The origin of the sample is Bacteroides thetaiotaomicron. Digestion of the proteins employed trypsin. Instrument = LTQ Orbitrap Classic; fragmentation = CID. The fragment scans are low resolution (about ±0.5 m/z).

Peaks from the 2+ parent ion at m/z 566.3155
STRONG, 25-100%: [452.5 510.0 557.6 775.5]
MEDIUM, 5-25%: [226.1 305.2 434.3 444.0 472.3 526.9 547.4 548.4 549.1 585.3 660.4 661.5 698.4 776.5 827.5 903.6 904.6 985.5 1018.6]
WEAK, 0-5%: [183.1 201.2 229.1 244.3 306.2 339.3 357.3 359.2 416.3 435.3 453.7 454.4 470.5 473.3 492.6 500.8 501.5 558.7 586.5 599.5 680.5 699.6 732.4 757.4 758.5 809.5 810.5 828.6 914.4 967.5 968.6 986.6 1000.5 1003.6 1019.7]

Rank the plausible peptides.
IDKDLLESAK
Chance of being right: 99%

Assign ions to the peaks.
mz,ion
229.1,b2
305.2,y3
339.3,b3-H2O
416.3,y4-H2O
434.3,y4
435.3,y4 iso1
452.5,y8(2+)
454.4,b4-H2O
472.3,b4
473.3,b4 iso1
500.8,y9-H2O(2+)
510.0,y9(2+)
547.4,y5
548.4,y5 iso1
557.6,prec-H2O(2+)
585.3,b5
586.5,b5 iso1
660.4,y6
661.5,y6 iso1
698.4,b6
699.6,b6 iso1
757.4,y7-H2O
775.5,y7
776.5,y7 iso1
809.5,b7-H2O
827.5,b7
828.6,b7 iso1
903.6,y8
904.6,y8 iso1
967.5,b9-H2O
985.5,b9
986.6,b9 iso1
1018.6,y9
1019.7,y9 iso1

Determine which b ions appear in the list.
b2, b4, b5, b6, b7 and b9.

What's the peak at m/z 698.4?
Peak at m/z 698.4, assigned b6: the first 6 residues (IDKDLL), charge 1+.